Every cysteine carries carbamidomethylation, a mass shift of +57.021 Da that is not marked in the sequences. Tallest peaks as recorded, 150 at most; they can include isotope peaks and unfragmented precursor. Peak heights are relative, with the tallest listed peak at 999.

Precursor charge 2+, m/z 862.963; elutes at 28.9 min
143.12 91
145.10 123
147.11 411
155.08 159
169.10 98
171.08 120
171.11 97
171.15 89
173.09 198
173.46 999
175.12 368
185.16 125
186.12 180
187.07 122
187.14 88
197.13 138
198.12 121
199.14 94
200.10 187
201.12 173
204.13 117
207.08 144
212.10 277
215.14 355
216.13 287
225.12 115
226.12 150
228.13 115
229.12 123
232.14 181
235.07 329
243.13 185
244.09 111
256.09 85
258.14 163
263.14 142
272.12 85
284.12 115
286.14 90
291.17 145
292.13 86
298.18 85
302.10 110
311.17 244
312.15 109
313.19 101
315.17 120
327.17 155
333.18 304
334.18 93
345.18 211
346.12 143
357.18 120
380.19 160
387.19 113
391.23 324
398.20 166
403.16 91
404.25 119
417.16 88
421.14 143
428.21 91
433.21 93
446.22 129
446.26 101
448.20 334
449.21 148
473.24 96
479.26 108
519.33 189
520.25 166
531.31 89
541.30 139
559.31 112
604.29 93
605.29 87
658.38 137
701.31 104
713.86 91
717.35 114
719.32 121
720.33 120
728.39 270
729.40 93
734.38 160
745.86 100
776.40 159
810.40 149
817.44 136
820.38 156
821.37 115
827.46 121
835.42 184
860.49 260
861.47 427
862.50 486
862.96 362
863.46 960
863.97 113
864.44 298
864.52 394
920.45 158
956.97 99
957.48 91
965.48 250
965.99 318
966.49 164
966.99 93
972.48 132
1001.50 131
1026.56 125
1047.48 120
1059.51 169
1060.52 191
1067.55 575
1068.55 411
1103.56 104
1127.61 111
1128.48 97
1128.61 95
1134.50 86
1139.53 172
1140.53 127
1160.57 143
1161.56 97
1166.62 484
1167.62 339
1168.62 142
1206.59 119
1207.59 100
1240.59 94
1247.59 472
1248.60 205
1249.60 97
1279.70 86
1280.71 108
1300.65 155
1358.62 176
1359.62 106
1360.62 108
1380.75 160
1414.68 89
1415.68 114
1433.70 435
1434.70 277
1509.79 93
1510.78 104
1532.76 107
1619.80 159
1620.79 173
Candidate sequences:
1) SKETIVGFQTDKPFK (confident, 99%)
Modifications: none | Chemical formula: C79H125N19O24 | Calculated mass: 1723.9145 Da | Matched intensity: 21% | Bond coverage: 8 of 14 | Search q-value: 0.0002
Fragment ions:
147.11,y1+ +K
391.23,y3+ +PF
519.33,y4+ +K
1067.55,y9+
1166.62,y10+ +V
1279.70,y11+ +I
1380.75,y12+ +T
1509.79,y13+ +E
216.13,b2+ +SK
345.18,b3+ +E
446.22,b4+ +T
559.31,b5+ +I
658.38,b6+ +V
1206.59,b11+
198.12,b2-H2O+
327.17,b3-H2O+
428.21,b4-H2O+
541.30,b5-H2O+
531.31,a5+
862.96,parent++
1068.55,y9+ 13C
1167.62,y10+ 13C
1168.62,y10+ 13C2
1207.59,b11+ 13C
1280.71,y11+ 13C
1510.78,y13+ 13C

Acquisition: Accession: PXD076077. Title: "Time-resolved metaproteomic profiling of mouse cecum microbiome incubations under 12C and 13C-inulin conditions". Protein digestion was performed with trypsin. Mass spectrometer: Orbitrap Fusion. Fragmentation method: HCD.